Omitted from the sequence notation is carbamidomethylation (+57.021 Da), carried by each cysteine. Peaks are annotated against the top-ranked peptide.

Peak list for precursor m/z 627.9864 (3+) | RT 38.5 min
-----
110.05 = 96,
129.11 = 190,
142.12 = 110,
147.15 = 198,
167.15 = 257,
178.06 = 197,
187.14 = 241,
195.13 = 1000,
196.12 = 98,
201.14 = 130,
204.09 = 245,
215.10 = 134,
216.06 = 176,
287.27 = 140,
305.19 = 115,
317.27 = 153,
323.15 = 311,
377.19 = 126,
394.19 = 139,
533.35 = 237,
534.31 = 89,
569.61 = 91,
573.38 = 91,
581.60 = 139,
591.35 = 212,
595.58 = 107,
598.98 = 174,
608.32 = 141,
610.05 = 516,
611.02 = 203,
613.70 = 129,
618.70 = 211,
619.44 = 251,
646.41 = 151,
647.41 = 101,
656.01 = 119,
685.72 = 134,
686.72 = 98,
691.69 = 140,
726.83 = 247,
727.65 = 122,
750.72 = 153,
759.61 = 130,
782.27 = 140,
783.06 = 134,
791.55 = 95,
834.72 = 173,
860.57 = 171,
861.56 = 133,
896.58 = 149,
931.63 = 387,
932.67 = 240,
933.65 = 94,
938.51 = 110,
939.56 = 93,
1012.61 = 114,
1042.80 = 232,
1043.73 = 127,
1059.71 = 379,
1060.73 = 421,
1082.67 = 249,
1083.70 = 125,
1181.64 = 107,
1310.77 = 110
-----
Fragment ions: 1082.67: y9, 726.83: y13^2, 187.14: a2, 591.35: y10^2, 147.15: y1, 129.11: y1-H2O, 834.72: y15^2, 896.58: y7, 691.69: y12^2, 215.10: b2, 377.19: y3, 1083.70: y9 isotope, 656.01: y11^2, 1310.77: y11, 1181.64: y10
Putative peptide: LTSQAAEVADYKEVTEK
Est. probability: 0.99
Mods: none
Calculated monoisotopic mass: 1880.9367 Da
Mass error: +0.3 ppm
Share of listed intensity explained: 21%
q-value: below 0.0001
From protein: Trichohyalin, putative (TGME49_242790, S8GPD1)
Taxon: Toxoplasma gondii
Neutral mass: 1880.937 Da
Order not fixed by the main ion series: L1-T2, S3-Q4, A9-D10, Y11-V14, T15-E16

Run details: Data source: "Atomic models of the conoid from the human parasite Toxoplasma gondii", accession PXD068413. Organism of origin: Toxoplasma gondii. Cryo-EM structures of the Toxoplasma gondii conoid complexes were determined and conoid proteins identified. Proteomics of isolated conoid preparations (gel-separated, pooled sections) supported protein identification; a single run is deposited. Digestion was done with trypsin. The data come from Orbitrap Eclipse. The fragment scans are low resolution (about ±0.5 m/z).